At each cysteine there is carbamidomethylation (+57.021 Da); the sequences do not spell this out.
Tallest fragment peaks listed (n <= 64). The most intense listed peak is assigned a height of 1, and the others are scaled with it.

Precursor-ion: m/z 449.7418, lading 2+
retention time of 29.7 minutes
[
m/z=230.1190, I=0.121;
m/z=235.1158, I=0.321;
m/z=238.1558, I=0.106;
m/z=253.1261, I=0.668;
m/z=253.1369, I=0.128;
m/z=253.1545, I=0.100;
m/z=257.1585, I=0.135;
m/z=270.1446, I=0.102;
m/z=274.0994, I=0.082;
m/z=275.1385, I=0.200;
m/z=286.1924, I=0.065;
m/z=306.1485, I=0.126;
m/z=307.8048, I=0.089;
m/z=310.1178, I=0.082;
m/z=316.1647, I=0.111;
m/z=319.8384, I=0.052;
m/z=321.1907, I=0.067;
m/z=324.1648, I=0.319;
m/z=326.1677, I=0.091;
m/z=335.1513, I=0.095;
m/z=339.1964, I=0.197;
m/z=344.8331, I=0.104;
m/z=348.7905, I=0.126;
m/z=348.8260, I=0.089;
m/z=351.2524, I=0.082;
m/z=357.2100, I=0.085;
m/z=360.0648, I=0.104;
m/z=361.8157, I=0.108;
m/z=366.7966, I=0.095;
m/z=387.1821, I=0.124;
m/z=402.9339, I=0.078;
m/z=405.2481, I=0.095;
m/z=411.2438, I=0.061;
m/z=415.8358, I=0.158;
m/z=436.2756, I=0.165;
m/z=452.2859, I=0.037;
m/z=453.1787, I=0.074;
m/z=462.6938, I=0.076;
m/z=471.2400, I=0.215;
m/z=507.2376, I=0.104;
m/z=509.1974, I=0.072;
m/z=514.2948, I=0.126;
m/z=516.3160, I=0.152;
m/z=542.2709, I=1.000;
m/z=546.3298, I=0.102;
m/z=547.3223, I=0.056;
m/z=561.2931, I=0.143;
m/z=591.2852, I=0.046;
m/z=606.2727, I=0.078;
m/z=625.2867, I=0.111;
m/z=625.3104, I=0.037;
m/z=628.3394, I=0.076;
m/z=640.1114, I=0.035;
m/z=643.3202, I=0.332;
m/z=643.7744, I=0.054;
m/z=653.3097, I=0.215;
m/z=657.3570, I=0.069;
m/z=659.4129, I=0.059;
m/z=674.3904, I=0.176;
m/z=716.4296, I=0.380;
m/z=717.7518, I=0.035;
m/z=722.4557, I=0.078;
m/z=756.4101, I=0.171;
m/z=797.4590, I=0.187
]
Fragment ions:
mz,ion
253.1261,y2+ +PH
324.1648,y3+ +A
471.2400,y4+ +F
542.2709,y5+ +A
643.3202,y6+ +T
756.4101,y7+ +L
357.2100,b4+
625.3104,y6-H2O+
238.1558,b3-H2O+
339.1964,b4-H2O+
628.3394,b7-H2O+
316.1647,internal-FAP
Shortlist:
* AALTAFAPH	99%
PTMs: none
Share of listed intensity explained: 37%
Source protein: Glycerol-3-phosphate dehydrogenase [NAD(P)+] (gpsA, P58141)

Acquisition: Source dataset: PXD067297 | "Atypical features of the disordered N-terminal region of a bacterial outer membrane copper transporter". The origin of the sample is Caulobacter vibrioides NA1000. The sample: strain: NA1000; medium: PYE. Proteins were proteolysed with trypsin. Recorded on timsTOF Pro.